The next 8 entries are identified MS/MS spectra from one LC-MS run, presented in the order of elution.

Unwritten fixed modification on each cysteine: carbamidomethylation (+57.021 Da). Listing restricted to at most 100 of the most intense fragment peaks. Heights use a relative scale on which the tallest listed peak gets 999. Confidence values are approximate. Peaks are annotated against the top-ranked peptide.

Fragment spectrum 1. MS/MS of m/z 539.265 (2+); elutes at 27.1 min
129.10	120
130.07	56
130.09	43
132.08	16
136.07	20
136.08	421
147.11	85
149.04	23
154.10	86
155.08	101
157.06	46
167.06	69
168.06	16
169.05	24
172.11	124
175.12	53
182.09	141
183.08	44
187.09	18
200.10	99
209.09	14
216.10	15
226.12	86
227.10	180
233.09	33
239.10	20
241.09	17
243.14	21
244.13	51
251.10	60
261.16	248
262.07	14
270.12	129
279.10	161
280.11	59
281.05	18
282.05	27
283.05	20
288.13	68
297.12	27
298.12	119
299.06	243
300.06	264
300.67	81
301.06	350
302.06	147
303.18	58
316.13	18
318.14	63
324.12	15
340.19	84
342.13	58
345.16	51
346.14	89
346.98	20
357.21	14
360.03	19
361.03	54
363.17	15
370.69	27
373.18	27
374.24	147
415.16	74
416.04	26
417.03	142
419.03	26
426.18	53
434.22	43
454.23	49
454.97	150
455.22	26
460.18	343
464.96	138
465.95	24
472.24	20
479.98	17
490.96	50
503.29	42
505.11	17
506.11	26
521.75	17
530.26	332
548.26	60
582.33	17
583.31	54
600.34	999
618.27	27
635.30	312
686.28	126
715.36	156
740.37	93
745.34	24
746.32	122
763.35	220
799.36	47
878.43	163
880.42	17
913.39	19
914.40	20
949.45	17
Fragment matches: 147.11 y1, 261.16 y2, 374.24 y3, 503.29 y4, 600.34 y5, 300.67 y5++, 715.36 y6, 878.43 y7, 200.10 b2, 363.17 b3, 129.10 y1-H2O, 130.09 y1-NH3, 243.14 y2-H2O, 244.13 y2-NH3, 357.21 y3-NH3, 582.33 y5-H2O, 583.31 y5-NH3, 182.09 b2-H2O, 183.08 b2-NH3, 345.16 b3-H2O, 346.14 b3-NH3, 460.18 b4-H2O, 686.28 b6-H2O, 799.36 b7-H2O, 914.40 b8-NH3, 172.11 a2, 530.26 parent-H2O++, 209.09 int(PE-H2O), 227.10 int(PE), 251.10 int(YD-CO), 279.10 int(YD), 324.12 int(DPE-H2O), 340.19 int(PEI), 342.13 int(DPE), 454.23 int(PEIN), 136.08 imm Y
Possible peptides:
#1 QAYDPEINK	0.99
PTMs: none
Backbone bonds with an ion: 7 of 8
Species: Homo sapiens
Neutral mass: 1076.515 Da
Residues whose order the peaks leave open: Q1-A2

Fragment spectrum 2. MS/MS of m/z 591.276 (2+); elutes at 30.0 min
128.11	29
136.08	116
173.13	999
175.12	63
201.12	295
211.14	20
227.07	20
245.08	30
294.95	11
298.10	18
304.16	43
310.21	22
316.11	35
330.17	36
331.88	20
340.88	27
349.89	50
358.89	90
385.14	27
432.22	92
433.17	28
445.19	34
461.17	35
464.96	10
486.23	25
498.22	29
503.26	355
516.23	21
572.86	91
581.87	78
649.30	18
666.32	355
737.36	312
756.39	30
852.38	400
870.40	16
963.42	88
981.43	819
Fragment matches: 175.12 y1, 304.16 y2, 432.22 y3, 503.26 y4, 666.32 y5, 737.36 y6, 852.38 y7, 981.43 y8, 201.12 b2, 330.17 b3, 445.19 b4, 516.23 b5, 486.23 y4-NH3, 649.30 y5-NH3, 963.42 y8-H2O, 498.22 b5-H2O, 173.13 a2, 227.07 int(ED-H2O), 245.08 int(ED), 298.10 int(EDA-H2O), 316.11 int(EDA), 136.08 imm Y
Possible peptides:
#1 SIEDAYAQER	0.99
PTMs: none
Backbone bonds with an ion: 8 of 9
Species: Homo sapiens
Neutral mass: 1180.537 Da
Residues whose order the peaks leave open: S1-I2

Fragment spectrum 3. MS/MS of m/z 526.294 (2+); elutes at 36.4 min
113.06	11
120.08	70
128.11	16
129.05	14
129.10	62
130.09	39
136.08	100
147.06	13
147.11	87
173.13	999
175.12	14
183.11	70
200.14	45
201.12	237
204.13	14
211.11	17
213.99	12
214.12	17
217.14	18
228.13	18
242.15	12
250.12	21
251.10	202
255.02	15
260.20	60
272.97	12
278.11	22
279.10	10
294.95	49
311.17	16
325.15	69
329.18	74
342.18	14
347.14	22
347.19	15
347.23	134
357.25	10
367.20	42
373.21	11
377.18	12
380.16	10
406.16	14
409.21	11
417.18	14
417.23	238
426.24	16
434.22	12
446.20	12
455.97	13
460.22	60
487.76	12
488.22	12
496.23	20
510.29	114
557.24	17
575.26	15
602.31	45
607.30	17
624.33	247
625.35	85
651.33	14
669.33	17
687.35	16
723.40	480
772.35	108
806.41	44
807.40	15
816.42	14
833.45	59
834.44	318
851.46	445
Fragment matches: 147.11 y1, 260.20 y2, 347.23 y3, 510.29 y4, 624.33 y5, 723.40 y6, 851.46 y7, 426.24 y7++, 201.12 b2, 329.18 b3, 129.10 y1-H2O, 130.09 y1-NH3, 833.45 y7-H2O, 834.44 y7-NH3, 417.23 y7-H2O++, 183.11 b2-H2O, 311.17 b3-H2O, 687.35 b6-H2O, 173.13 a2, 200.14 int(QV-CO), 214.12 int(VN), 228.13 int(QV), 242.15 int(LQ), 250.12 int(NY-CO), 251.10 int(YS), 278.11 int(NY), 377.18 int(VNY), 136.08 imm Y
Possible peptides:
#1 SLQVNYSLK	0.99
PTMs: none
Backbone bonds with an ion: 7 of 8
Species: Homo sapiens
Neutral mass: 1050.573 Da
Residues whose order the peaks leave open: S1-L2

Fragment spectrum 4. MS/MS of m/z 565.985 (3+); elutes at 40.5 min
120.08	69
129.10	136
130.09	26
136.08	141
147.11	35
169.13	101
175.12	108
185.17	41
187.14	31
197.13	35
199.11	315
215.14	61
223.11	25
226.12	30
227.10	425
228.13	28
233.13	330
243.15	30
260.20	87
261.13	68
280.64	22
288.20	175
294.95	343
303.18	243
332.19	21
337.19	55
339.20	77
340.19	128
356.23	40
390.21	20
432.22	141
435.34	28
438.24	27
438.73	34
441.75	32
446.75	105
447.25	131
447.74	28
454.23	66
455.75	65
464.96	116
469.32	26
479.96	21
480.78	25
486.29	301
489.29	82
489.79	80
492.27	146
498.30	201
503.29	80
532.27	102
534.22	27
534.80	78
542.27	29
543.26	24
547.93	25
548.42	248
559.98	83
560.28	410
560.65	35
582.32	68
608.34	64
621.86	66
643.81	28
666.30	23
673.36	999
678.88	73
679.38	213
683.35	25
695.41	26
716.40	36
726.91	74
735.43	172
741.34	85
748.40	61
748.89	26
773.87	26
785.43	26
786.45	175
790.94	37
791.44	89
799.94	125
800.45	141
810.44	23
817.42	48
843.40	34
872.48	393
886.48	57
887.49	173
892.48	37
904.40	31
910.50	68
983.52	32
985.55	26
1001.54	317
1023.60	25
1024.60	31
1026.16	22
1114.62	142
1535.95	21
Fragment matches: 175.12 y1, 303.18 y2, 432.22 y3, 560.28 y4, 280.64 y4++, 673.36 y5, 337.19 y5++, 786.45 y6, 887.49 y7, 1001.54 y8, 1114.62 y9, 621.86 y10++, 678.88 y11++, 735.43 y12++, 799.94 y13++, 227.10 b2, 340.19 b3, 454.23 b4, 582.32 b5, 695.41 b6, 910.50 b8, 455.75 b8++, 1023.60 b9, 542.27 y4-H2O, 543.26 y4-NH3, 983.52 y8-H2O, 492.27 y8-H2O++, 726.91 y12-NH3++, 790.94 y13-H2O++, 339.20 b6-H2O++, 791.44 b7-H2O, 892.48 b8-H2O, 446.75 b8-H2O++, 447.25 b8-NH3++, 503.29 b9-H2O++, 199.11 a2, 559.98 parent-H2O+++, 187.14 int(TI-CO), 197.13 int(TI-H2O), 215.14 int(TI), 228.13 int(IN), 243.15 int(NK), 356.23 int(INK), 1024.60 b9 M+1
Possible peptides:
#1 PEINKLNTILQEQR	0.99
PTMs: none
Backbone bonds with an ion: 13 of 13
Species: Homo sapiens
Neutral mass: 1694.933 Da
Residues whose order the peaks leave open: none

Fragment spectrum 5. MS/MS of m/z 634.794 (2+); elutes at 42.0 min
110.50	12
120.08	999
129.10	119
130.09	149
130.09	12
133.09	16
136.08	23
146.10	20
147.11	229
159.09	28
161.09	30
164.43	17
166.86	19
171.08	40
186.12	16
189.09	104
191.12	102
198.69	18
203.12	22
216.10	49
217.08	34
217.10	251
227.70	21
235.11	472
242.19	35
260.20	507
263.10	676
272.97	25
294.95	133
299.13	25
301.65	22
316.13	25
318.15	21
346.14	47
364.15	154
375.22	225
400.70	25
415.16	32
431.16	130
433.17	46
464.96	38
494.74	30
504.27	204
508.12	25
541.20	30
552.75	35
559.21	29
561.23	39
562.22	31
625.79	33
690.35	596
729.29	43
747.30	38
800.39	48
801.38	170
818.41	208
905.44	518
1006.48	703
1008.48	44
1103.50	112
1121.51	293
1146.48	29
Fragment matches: 147.11 y1, 260.20 y2, 375.22 y3, 504.27 y4, 690.35 y5, 818.41 y6, 905.44 y7, 1006.48 y8, 1121.51 y9, 263.10 b2, 364.15 b3, 129.10 y1-H2O, 130.09 y1-NH3, 242.19 y2-H2O, 800.39 y6-H2O, 801.38 y6-NH3, 400.70 y6-H2O++, 494.74 y8-H2O++, 1103.50 y9-H2O, 346.14 b3-H2O, 433.17 b4-H2O, 561.23 b5-H2O, 562.22 b5-NH3, 235.11 a2, 625.79 parent-H2O++, 161.09 int(TS-CO), 171.08 int(TS-H2O), 189.09 int(TS), 216.10 int(SQ), 316.13 int(WE), 431.16 int(WED), 559.21 int(QWED), 120.08 imm F, 159.09 imm W
Possible peptides:
#1 FDTSQWEDIK	0.99
PTMs: none
Backbone bonds with an ion: 9 of 9
Species: Homo sapiens
Neutral mass: 1267.573 Da
Residues whose order the peaks leave open: none

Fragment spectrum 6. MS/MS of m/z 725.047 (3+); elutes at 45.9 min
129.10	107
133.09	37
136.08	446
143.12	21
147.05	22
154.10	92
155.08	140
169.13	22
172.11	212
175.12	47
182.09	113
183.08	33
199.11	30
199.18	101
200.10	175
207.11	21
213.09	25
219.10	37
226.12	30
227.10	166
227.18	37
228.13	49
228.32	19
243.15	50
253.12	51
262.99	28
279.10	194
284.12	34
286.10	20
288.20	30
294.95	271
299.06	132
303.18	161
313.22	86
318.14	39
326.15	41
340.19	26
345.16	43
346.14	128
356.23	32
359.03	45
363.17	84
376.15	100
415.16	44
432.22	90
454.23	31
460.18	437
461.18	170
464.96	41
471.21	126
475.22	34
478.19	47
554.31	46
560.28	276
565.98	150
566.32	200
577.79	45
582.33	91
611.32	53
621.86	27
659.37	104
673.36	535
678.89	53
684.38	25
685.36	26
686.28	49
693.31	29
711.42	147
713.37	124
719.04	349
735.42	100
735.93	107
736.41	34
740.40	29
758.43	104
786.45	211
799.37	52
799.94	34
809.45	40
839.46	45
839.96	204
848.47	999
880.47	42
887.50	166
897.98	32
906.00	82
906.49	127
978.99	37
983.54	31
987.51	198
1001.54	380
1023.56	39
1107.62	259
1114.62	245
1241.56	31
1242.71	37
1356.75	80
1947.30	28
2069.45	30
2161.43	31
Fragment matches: 175.12 y1, 303.18 y2, 432.22 y3, 560.28 y4, 673.36 y5, 786.45 y6, 887.50 y7, 1001.54 y8, 1114.62 y9, 1242.71 y10, 621.86 y10++, 1356.75 y11, 678.89 y11++, 735.42 y12++, 799.94 y13++, 848.47 y14++, 906.00 y15++, 987.51 y16++, 200.10 b2, 363.17 b3, 478.19 b4, 983.54 y8-H2O, 839.46 y14-H2O++, 839.96 y14-NH3++, 978.99 y16-NH3++, 182.09 b2-H2O, 183.08 b2-NH3, 345.16 b3-H2O, 346.14 b3-NH3, 460.18 b4-H2O, 686.28 b6-H2O, 799.37 b7-H2O, 577.79 b10-H2O++, 172.11 a2, 719.04 parent-H2O+++, 199.11 int(PE-CO), 199.18 int(IL-CO), 213.09 int(DP), 227.10 int(PE), 227.18 int(IL), 228.13 int(IN), 243.15 int(NK), 279.10 int(YD), 340.19 int(PEI), 356.23 int(INK), 376.15 int(YDP), 454.23 int(PEIN), 582.33 int(PEINK), 136.08 imm Y
Possible peptides:
#1 QAYDPEINKLNTILQEQR	0.99
PTMs: none
Backbone bonds with an ion: 16 of 17
Species: Homo sapiens
Neutral mass: 2172.119 Da
Residues whose order the peaks leave open: Q1-A2

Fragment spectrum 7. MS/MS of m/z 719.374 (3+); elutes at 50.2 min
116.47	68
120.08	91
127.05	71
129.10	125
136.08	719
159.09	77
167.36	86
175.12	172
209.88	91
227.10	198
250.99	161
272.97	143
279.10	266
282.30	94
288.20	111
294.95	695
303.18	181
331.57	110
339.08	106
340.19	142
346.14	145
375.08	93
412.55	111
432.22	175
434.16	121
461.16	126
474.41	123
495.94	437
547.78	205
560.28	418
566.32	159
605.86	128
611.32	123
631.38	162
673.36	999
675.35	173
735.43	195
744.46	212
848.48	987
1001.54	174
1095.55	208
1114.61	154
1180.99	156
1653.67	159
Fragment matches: 175.12 y1, 303.18 y2, 432.22 y3, 560.28 y4, 673.36 y5, 1001.54 y8, 1114.61 y9, 735.43 y12++, 848.48 y14++, 346.14 b3, 461.16 b4, 227.10 int(PE), 279.10 int(YD), 340.19 int(PEI), 136.08 imm Y
Possible peptides:
#1 (pyro)-QAYDPEINKLNTILQEQR	0.99
PTMs: cyclisation to pyroglutamate on the N-terminus
Backbone bonds with an ion: 10 of 17
Species: Homo sapiens
Neutral mass: 2155.100 Da
Residues whose order the peaks leave open: Q1-Y3, P5-E6, I7-K9, N11-I13

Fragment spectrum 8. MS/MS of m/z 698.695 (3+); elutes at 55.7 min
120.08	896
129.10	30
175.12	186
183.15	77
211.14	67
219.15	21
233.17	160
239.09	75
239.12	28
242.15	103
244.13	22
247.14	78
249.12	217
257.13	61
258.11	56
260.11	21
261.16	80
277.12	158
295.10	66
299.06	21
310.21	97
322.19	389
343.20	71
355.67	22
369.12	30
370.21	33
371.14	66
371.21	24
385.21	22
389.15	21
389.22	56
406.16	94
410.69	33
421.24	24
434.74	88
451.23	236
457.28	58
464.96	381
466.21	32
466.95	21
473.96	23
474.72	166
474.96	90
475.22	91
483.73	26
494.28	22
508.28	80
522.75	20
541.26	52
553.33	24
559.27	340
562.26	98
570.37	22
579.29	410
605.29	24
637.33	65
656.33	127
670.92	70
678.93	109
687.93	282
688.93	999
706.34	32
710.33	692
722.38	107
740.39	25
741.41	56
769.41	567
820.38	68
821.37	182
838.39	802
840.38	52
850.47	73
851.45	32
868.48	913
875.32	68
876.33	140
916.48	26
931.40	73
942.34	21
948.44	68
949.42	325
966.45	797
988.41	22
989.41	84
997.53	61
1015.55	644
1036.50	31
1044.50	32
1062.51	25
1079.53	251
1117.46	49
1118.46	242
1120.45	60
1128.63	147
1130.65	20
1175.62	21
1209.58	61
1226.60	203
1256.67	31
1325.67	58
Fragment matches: 175.12 y1, 322.19 y2, 451.23 y3, 579.29 y4, 710.33 y5, 355.67 y5++, 838.39 y6, 966.45 y7, 483.73 y7++, 1079.53 y8, 1226.60 y9, 1325.67 y10, 244.13 b2, 343.20 b3, 559.27 b5, 656.33 b6, 769.41 b7, 385.21 b7++, 868.48 b8, 434.74 b8++, 1015.55 b9, 508.28 b9++, 1128.63 b10, 562.26 y4-NH3, 820.38 y6-H2O, 821.37 y6-NH3, 410.69 y6-H2O++, 948.44 y7-H2O, 949.42 y7-NH3, 474.72 y7-H2O++, 1062.51 y8-NH3, 1209.58 y9-NH3, 605.29 y9-NH3++, 541.26 b5-H2O, 850.47 b8-H2O, 851.45 b8-NH3, 997.53 b9-H2O, 741.41 a7, 183.15 int(PI-CO), 211.14 int(PI), 219.15 int(VF-CO), 233.17 int(FL-CO), 242.15 int(LQ), 247.14 int(VF), 249.12 int(EF-CO), 257.13 int(QQ), 258.11 int(QE), 260.11 int(QM), 261.16 int(FL), 277.12 int(EF), 310.21 int(PIV), 370.21 int(LQQ), 371.14 int(MQE-H2O), 389.15 int(MQE), 389.22 int(FLQ), 457.28 int(PIVF), 570.37 int(PIVFL), 120.08 imm F
Possible peptides:
#1 KDVSEPIVFLQQMQEFR	0.99
PTMs: none
Backbone bonds with an ion: 14 of 16
Species: Homo sapiens
Neutral mass: 2093.063 Da
Residues whose order the peaks leave open: K1-D2, S4-E5

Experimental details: Sample from Homo sapiens. Fragmentation = HCD.